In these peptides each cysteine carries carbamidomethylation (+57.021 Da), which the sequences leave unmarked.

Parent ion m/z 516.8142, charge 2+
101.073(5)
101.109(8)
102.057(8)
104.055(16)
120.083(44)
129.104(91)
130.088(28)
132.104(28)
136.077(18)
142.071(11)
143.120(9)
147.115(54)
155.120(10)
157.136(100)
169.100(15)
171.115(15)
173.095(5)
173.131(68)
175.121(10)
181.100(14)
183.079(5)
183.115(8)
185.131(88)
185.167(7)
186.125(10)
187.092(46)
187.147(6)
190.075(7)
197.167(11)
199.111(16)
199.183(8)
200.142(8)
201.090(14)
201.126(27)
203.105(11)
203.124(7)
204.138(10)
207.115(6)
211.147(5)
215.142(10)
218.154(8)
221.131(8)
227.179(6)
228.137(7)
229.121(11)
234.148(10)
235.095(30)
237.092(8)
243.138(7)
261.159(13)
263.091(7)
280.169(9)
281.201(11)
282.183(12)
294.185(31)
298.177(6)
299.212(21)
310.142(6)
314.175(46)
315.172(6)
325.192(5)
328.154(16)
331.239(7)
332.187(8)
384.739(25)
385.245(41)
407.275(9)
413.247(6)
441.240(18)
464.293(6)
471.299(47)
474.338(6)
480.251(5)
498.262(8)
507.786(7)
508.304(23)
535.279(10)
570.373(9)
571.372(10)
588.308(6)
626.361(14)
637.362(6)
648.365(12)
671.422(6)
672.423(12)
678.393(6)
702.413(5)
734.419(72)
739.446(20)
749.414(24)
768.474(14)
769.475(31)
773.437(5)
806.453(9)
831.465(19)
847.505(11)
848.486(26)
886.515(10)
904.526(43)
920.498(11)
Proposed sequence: KGLPTEIFK (prob. 99%)
Modifications: none; Chemical formula: C49H81N11O13; Calculated mass: 1031.6015 Da; Mass error: +11.9 ppm; Cleavages seen: 7 of 8; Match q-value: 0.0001; Source protein: Energy-coupling factor transporter ATP-binding protein EcfA2 (RAK27_12345, A0AAW9JVX3); Protein positions: 227-235; Protein's organism: Carnobacterium maltaromaticum; Stretches of unproven order: T5-E6
Labelled peaks: 147.115 [y1] | 294.185 [y2] | 407.275 [y3] | 637.362 [y5] | 734.419 [y6] | 847.505 [y7] | 904.526 [y8] | 186.125 [b2] | 299.212 [b3] | 626.361 [b6] | 739.446 [b7] | 886.515 [b8] | 129.104 [y1-H2O] | 130.088 [y1-NH3] | 169.100 [b2-NH3] | 281.201 [b3-H2O] | 282.183 [b3-NH3] | 101.109 [a1] | 508.304 [precursor-NH3^2+] | 310.142 [internal PTE-H2O] | 328.154 [internal PTE] | 441.240 [internal LPTE] | 588.308 [internal PTEIF] | 102.057 [imm(E)] | 120.083 [imm(F)]
Probably co-isolated: AIVTLTAESK (2+), giving 185.131 [b2] | 234.148 [y2] | 535.279 [y5] | 648.365 [y6] | 749.414 [y7] | 848.486 [y8]

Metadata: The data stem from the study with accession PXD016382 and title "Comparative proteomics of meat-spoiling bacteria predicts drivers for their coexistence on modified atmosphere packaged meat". Sample details: material: bacterial cells; medium: meat simulation medium; time: exponential growth phase. The peptides come from proteins digested with trypsin. The peptide ions were fragmented by HCD; the mass spectrometer was Q Exactive HF-X.